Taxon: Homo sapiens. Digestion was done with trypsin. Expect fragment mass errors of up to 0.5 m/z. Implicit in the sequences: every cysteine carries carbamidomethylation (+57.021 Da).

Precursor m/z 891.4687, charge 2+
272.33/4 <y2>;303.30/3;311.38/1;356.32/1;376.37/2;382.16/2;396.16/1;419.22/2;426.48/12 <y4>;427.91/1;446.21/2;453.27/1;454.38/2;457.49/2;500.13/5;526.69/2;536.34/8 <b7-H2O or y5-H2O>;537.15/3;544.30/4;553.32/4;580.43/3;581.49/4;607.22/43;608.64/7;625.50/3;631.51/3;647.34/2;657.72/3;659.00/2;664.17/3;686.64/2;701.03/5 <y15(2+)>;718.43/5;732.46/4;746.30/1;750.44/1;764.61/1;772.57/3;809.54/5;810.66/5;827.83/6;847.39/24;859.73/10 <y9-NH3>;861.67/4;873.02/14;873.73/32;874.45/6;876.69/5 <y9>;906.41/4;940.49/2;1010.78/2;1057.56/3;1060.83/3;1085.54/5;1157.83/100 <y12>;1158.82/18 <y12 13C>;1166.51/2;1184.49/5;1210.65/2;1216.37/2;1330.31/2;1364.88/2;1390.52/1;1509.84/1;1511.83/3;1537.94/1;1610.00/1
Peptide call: [Delta:H(2)C(2)]-AAAAAATAPPSPGPAQPGPR (tentative, 40%)
Measured neutral mass: 1780.923 Da